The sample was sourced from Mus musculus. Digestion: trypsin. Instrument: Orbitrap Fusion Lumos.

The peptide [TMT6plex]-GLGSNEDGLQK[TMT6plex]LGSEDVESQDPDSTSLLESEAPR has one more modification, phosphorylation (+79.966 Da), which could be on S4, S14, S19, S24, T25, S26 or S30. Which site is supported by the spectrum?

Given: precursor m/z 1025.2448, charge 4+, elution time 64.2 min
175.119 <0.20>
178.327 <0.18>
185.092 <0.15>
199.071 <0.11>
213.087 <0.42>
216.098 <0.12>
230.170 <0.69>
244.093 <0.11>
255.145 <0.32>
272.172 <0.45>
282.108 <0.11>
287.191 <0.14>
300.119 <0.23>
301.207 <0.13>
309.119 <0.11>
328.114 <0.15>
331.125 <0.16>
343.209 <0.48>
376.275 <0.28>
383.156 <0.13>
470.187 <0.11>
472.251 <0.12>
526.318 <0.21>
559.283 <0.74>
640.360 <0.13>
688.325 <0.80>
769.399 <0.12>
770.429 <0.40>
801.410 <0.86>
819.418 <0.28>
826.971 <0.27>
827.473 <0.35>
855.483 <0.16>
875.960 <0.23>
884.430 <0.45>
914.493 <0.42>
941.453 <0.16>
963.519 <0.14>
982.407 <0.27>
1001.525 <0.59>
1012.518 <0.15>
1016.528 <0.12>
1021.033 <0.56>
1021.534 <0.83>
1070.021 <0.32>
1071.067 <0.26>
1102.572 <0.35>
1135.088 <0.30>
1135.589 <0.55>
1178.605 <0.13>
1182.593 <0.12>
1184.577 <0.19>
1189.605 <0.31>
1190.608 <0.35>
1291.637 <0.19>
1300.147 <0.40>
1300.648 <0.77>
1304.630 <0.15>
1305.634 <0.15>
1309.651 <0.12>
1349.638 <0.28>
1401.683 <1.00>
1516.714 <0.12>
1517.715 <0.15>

The signal assigned to b(11)^2 at 819.418, b(12)^2 at 875.960 and b(7) at 982.407 is compatible with S4 and not with S14. Placement on S4 fits b(11)^2 at 819.418, b(7) at 982.407 and b(16)^2 at 1070.021; placement on S19 does not. b(16)^2 at 1070.021, y(11) at 1189.605 and y(13) at 1401.683 can be matched with the modification on S4, but not with it on S24. The location is S4: [TMT6plex]-GLGS[Phospho]NEDGLQK[TMT6plex]LGSEDVESQDPDSTSLLESEAPR.

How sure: 99%
Ions assigned: y(1) = 175.119, internal DP-CO = 185.092, internal DP = 213.087, internal SQ = 216.098, tag ion = 230.170, internal NE = 244.093, y(2)-NH3 = 255.145, y(2) = 272.172, internal PDS-H2O = 282.108, b(1) = 287.191, internal PDS = 300.119, internal DPD = 328.114, internal SQD = 331.125, y(3) = 343.209, y(4) = 472.251, b(4)-H3PO4 = 526.318, y(5) = 559.283, b(5)-H3PO4 = 640.360, y(6) = 688.325, b(6)-H3PO4 = 769.399, b(11)-H3PO4^2 = 770.429, y(7) = 801.410, b(11)^2 = 819.418, b(12)-H3PO4^2 = 826.971, b(12)-H3PO4^2 iso1 = 827.473, b(13)-H3PO4^2 = 855.483, b(12)^2 = 875.960, b(7)-H3PO4 = 884.430, y(8) = 914.493, b(8)-H3PO4 = 941.453, b(15)-H3PO4^2 = 963.519, b(7) = 982.407, y(9) = 1001.525, b(16)-H3PO4^2 = 1021.033, b(16)-H3PO4^2 iso1 = 1021.534, b(16)^2 = 1070.021, y(10) = 1102.572, b(18)-H3PO4^2 = 1135.088, b(18)-H3PO4^2 iso1 = 1135.589, b(19)-H3PO4^2 = 1178.605, b(10)-H3PO4 = 1182.593, y(11) = 1189.605, y(11) iso1 = 1190.608, b(21)-H3PO4^2 = 1300.147, b(21)-H3PO4^2 iso1 = 1300.648, y(12) = 1304.630, y(12) iso1 = 1305.634, y(13) = 1401.683, y(14) = 1516.714, y(14) iso1 = 1517.715